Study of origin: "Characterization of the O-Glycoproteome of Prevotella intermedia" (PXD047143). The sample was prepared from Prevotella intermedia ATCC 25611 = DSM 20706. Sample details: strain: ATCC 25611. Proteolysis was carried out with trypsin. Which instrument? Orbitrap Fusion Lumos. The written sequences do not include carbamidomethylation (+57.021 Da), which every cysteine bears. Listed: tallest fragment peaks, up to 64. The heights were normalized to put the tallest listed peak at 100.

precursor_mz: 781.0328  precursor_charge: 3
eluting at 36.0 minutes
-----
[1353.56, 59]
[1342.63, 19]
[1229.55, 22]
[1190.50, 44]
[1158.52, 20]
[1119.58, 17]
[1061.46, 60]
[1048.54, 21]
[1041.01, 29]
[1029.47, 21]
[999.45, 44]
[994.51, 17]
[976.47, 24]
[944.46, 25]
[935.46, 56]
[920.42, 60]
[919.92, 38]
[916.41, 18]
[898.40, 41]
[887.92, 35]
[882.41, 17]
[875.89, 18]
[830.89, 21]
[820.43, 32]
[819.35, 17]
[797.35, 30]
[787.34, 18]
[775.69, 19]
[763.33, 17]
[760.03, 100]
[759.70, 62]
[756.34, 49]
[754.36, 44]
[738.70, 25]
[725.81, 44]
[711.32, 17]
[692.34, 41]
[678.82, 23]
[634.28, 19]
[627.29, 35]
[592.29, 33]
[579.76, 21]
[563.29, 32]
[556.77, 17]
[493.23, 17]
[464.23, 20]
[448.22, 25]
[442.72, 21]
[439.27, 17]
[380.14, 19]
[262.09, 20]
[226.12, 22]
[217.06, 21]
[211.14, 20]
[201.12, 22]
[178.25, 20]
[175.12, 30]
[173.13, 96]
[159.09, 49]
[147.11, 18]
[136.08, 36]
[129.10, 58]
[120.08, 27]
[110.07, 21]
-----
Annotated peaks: 120.08 is imm. F; 136.08 is imm. Y; 175.12 is y1; 442.72 is y7++; 464.23 is y4; 556.77 is y9++; 563.29 is y5-CH4SO; 579.76 is b9++; 592.29 is y10++; 627.29 is y5; 692.34 is y6-CH4SO; 756.34 is y6; 759.70 is p-CH4SO+++; 760.03 is p-CH4SO+++ isotope; 820.43 is y7-CH4SO; 882.41 is b7; 935.46 is y8-CH4SO; 999.45 is y8; 1029.47 is b8; 1048.54 is y9-CH4SO; 1119.58 is y10-CH4SO; 1158.52 is b9; 1229.55 is b10; 1342.63 is b11
What it could be: {"M[Dioxidation]NKIYAEFEALDKEYAAM[Oxidation]R": "70%"}
Neutral mass: 2340.077 Da